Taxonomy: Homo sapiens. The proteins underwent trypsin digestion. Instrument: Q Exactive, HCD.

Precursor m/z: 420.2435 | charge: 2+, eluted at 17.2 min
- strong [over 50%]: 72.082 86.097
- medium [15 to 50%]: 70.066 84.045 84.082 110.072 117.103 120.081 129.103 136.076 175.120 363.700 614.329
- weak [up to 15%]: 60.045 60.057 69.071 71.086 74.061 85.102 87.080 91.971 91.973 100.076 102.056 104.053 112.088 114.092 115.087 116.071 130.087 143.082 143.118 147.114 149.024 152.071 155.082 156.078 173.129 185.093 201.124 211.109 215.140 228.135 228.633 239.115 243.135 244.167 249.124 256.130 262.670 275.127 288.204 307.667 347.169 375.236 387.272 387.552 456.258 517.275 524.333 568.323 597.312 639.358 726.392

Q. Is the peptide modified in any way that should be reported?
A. No, none.

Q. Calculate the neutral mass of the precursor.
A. (m/z − 1.00728) × 2 = 838.472 Da.

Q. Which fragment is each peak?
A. {"y1": 175.120, "y2": 288.204, "y3": 387.272, "y4": 524.333, "y4^2": 262.670, "y5": 639.358, "y6": 726.392, "y6^2": 363.700, "b2": 201.124, "a2": 173.129, "immonium S": 60.045, "immonium V": 72.082, "immonium L/I": 86.097, "immonium H": 110.072, "immonium R-NH3": 112.088}

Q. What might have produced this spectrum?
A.
1) ISDHVLR | 99%

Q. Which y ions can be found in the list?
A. y1, y2, y3, y4, y5 and y6.